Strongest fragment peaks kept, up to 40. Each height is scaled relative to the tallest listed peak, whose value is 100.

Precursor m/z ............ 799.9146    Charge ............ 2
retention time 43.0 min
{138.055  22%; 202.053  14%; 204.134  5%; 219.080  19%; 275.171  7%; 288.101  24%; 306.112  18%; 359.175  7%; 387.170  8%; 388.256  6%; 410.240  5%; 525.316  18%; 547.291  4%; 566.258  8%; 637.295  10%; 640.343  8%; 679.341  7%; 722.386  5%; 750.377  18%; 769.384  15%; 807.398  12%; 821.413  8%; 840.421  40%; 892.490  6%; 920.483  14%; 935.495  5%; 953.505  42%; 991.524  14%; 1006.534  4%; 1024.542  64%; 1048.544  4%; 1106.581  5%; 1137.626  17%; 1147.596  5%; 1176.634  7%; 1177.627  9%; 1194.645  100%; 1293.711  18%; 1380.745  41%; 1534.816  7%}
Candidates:
* AM[+15.9949]SVGLALAEDHLAGK: 99%
Calculated mass: 1597.8134 Da | Protein match: Transketolase (tkt, P66962) | Protein positions: 122-137 | Taxon: Staphylococcus aureus | Order taken from the database: A1-M2, G15-K16
Peak assignments: 204.13: y2, 275.17: y3, 388.26: y4, 525.32: y5, 640.34: y6, 769.38: y7, 840.42: y8, 953.51: y9, 1024.54: y10, 1137.63: y11, 1194.65: y12, 1293.71: y13, 1380.75: y14, 219.08: b2, 306.11: b3, 935.50: y9-H2O, 1006.53: y10-H2O, 1176.63: y12-H2O, 1177.63: y12-NH3, 288.10: b3-H2O, 387.17: b4-H2O

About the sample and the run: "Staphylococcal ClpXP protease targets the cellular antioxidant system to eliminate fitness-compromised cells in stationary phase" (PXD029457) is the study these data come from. In terms of species, the sample is from Staphylococcus aureus. The proteins had been digested by trypsin. Instrument | Orbitrap Fusion Lumos.